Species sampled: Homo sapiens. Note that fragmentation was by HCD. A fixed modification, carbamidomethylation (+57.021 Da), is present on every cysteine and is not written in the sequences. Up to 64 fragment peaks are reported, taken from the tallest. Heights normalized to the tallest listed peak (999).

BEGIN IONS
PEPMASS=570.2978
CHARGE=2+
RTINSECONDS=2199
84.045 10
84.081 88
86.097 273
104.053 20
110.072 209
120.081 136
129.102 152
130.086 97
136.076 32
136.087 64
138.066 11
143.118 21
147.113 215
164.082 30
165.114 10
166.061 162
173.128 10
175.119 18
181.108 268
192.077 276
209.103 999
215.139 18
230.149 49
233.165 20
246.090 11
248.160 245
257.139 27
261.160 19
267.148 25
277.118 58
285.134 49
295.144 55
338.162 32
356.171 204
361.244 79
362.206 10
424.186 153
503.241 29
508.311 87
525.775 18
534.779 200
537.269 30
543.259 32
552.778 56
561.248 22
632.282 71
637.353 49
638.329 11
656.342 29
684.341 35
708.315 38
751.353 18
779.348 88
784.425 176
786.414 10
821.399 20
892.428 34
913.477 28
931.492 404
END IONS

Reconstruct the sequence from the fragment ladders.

The precursor's neutral mass is 1138.581 Da, given m/z 570.2978 and charge 2+.

The y series goes from the C-terminus, and its starting value is water plus a proton (19.018):
y1 147.113: +128.095 = K
y2 248.160: +101.047 = T
y3 361.244: +113.084 = L/I
y4 508.311: +147.067 = F
y5 637.353: +129.042 = E
y6 784.425: +147.072 = F
y7 931.492: +147.067 = F
Delta mass, final y ion to intact peptide (MH+): 208.10 = perhaps A + H (order unknown)

Stepping through the b ions from the N-terminus, beginning from a proton (1.007):
b2 209.103: +208.096 = perhaps A + H (order unknown)
b3 356.171: +147.068 = F
b4 503.241: +147.070 = F
b5 632.282: +129.041 = E
b6 779.348: +147.066 = F
b7 892.428: +113.080 = L/I
The whole peptide (MH+ - H2O) lies 229.15 above the last b ion, matching perhaps K + T (order unknown)

Result: <208.096>FFEFLTK, incomplete where a mass is shown. Any L could be I.

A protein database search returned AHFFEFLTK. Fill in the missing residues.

AH weighs 208.096, for the gap of 208.096.
Calculated mass 1138.581 Da; observed 1138.581 Da.

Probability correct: 99%
Annotated peaks: 84.045 imm. E-H2O, 84.081 imm. K-NH3, 86.097 imm. L/I, 110.072 imm. H, 120.081 imm. F, 129.102 y1-H2O, 130.086 y1-NH3, 147.113 y1, 181.108 a2, 209.103 b2, 215.139 int LT, 230.149 y2-H2O, 233.165 int FL-CO, 248.160 y2, 257.139 int HF-CO, 261.160 int FL, 267.148 int FF-CO, 277.118 int FE, 285.134 int HF, 295.144 int FF, 338.162 b3-H2O, 356.171 b3, 361.244 y3, 362.206 int FLT, 424.186 int FFE, 503.241 b4, 508.311 y4, 525.775 y8-H2O++, 534.779 y8++, 537.269 int FEFL, 561.248 int HFFE, 632.282 b5, 637.353 y5, 751.353 a6, 779.348 b6, 784.425 y6, 892.428 b7, 913.477 y7-H2O, 931.492 y7